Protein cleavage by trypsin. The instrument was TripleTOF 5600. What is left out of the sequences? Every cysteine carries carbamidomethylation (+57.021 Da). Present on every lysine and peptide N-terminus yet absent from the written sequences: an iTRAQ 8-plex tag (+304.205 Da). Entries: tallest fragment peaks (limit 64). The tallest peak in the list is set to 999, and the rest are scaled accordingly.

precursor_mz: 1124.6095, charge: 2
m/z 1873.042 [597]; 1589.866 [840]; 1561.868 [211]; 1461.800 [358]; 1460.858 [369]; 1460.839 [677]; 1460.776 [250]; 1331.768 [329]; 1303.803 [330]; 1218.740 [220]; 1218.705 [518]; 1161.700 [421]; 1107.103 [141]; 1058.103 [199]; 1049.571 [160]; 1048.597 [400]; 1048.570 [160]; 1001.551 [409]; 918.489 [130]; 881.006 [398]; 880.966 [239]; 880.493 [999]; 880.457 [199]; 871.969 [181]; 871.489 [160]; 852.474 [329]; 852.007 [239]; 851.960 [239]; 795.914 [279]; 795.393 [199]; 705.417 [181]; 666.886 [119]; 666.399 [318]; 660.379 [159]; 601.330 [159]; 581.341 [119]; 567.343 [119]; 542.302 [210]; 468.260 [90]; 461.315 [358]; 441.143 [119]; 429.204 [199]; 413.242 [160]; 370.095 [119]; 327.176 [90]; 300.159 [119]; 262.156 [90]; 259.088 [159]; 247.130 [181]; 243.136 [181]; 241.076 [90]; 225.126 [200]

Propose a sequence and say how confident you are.
RPFTQNLGLEELGIELD (confidence 99%)

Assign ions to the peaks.
225.126 -> LE-H2O internal, 243.136 -> LE internal, 247.130 -> y2, 300.159 -> GLE internal, 413.242 -> LGLE internal, 461.315 -> b1, 601.330 -> b8-NH3++, 666.399 -> b9++, 851.960 -> b12++, 871.489 -> b13-H2O++, 871.969 -> b13-NH3++, 880.493 -> b13++, 1001.551 -> b15++, 1048.597 -> b6, 1049.571 -> b16-NH3++, 1058.103 -> b16++, 1218.705 -> b8, 1331.768 -> b9, 1460.839 -> b10, 1561.868 -> a11, 1589.866 -> b11, 1873.042 -> b14

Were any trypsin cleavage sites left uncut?
None present.

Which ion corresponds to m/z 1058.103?
m/z 1058.103: b16++, the first 16 residues (RPFTQNLGLEELGIEL), charge 2+.

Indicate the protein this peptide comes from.
Dihydrolipoyl dehydrogenase (DLD, A0ABI7X6D9), residues 316 to 332.

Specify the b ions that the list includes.
b1, b6, b8, b9, b10, b11, b12, b13, b14, b15 and b16.